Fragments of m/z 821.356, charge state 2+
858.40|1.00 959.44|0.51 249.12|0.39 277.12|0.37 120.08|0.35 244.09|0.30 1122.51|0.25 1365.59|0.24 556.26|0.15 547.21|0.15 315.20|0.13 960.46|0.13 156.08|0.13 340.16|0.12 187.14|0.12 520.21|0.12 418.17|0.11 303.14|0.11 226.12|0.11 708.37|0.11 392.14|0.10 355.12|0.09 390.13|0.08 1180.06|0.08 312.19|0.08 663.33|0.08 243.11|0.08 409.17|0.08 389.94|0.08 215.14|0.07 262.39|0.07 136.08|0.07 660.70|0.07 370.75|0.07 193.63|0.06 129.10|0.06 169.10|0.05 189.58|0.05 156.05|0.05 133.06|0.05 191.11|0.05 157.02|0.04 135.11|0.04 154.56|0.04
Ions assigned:
156.08  y1
303.14  y2
418.17  y3
547.21  y4
858.40  y7
959.44  y8
1122.51  y9
1365.59  y11
277.12  b2
392.14  b3
520.21  b4
249.12  a2
187.14  TI-28 internal
215.14  TI internal
244.09  DQ internal
312.19  PTI internal
556.26  PTIED internal
120.08  immonium F
136.08  immonium Y
Candidate: FEDQYTPTIEDFH
Posterior probability: 99%
Other candidates: none close
Mods: none
Molecular formula: C75H100N16O26
Matched intensity: 71%
Backbone bonds with an ion: 9 of 12
Protein's organism: Homo sapiens
Precursor neutral mass: 1640.697 Da
Stretches of unproven order: F1-E2, P7-I9

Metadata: Sample source (organism): Homo sapiens. Fragmentation method: HCD.